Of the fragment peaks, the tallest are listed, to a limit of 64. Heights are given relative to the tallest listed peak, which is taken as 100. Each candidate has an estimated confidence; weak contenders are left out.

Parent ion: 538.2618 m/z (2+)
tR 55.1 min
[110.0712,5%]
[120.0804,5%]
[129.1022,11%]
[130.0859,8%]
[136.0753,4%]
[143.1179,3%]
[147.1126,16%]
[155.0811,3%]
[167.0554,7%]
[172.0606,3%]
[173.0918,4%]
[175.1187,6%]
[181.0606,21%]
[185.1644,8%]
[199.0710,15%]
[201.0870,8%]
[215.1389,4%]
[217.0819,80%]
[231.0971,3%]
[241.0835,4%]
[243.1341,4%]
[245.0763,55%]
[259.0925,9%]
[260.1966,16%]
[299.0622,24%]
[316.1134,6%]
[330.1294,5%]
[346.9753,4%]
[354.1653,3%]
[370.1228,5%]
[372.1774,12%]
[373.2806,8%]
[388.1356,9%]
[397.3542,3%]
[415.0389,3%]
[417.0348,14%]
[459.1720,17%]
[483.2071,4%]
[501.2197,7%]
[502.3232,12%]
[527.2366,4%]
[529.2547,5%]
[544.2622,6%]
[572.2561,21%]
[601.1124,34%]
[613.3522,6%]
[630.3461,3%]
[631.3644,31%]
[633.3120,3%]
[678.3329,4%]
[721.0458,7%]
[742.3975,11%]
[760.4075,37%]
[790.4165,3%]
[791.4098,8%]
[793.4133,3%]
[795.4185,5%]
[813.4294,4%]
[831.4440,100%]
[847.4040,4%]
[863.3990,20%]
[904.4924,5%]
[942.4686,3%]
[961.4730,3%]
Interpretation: DEAEEELIK, near certain
Calculated mass: 1074.5081 Da | Precursor error: +0.9 ppm | Residues the ladder does not order: D1-E2
Ion assignments:
y1-H2O 129.1022
y1-NH3 130.0859
y1 147.1126
int EA-CO 173.0918
int EA 201.0870
int EL-CO 215.1389
a2 217.0819
int EE-CO 231.0971
int EE-H2O 241.0835
int EL 243.1341
b2 245.0763
int EE 259.0925
y2 260.1966
b3 316.1134
int EAE 330.1294
int EEL-H2O 354.1653
int EEE-H2O 370.1228
int EEL 372.1774
y3 373.2806
int EEE 388.1356
int EAEE 459.1720
int EEEL 501.2197
y4 502.3232
precursor-H2O^2+ 529.2547
y5-H2O 613.3522
y5 631.3644
y6-H2O 742.3975
y6 760.4075
y7-H2O 813.4294
y7 831.4440
y8-H2O 942.4686

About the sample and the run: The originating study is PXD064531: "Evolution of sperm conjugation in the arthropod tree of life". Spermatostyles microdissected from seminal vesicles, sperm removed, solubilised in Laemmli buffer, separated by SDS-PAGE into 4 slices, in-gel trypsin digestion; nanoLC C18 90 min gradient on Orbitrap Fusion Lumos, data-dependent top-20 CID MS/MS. Conditions of this sample: organism: Lepyronia quadrangularis; material: spermatostyles (pooled from several males); extract: SDS-PAGE gel slice, in-gel tryptic digest; fraction: gel slice 3. Digestion enzyme: trypsin. MS/MS acquired on Orbitrap Fusion Lumos.